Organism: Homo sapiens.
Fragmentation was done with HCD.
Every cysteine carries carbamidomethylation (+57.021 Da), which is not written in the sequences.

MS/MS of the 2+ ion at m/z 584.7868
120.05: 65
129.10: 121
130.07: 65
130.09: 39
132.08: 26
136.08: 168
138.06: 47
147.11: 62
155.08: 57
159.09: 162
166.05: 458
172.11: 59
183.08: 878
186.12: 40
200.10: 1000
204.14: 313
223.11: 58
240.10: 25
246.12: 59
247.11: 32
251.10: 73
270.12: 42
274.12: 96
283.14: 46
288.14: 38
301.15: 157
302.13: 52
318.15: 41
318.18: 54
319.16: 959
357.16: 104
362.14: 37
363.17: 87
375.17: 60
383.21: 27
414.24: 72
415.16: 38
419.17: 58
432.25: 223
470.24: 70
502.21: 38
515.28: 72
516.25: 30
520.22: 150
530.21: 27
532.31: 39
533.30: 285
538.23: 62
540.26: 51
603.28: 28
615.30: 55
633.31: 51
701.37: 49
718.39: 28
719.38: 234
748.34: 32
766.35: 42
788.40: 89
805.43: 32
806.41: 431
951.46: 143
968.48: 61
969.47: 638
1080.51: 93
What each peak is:
147.11,y1 +K
204.14,y2 +G
319.16,y3 +N(deam)
432.25,y4 +I
533.30,y5 +T
719.38,y6 +W
806.41,y7 +S
969.47,y8 +Y
200.10,b2 +AQ
363.17,b3 +Y
129.10,y1-H2O
130.09,y1-NH3
186.12,y2-H2O
301.15,y3-H2O
302.13,y3-NH3
414.24,y4-H2O
515.28,y5-H2O
701.37,y6-H2O
788.40,y7-H2O
951.46,y8-H2O
1080.51,y9-NH3
540.26,y9-H2O 2+
183.08,b2-NH3
172.11,a2
223.11,YS-CO internal
246.12,SW-CO internal
251.10,YS internal
270.12,WT-H2O internal
274.12,SW internal
288.14,WT internal
357.16,SWT-H2O internal
375.17,SWT internal
538.23,YSWT internal
136.08,imm. Y
159.09,imm. W
Sequence: AQYSWTIN(deam)GK, probability 99%
Share of listed intensity explained: 80%; Bonds covered: 8 of 9; Neutral mass: 1167.559 Da; Order not fixed by the main ion series: A1-Q2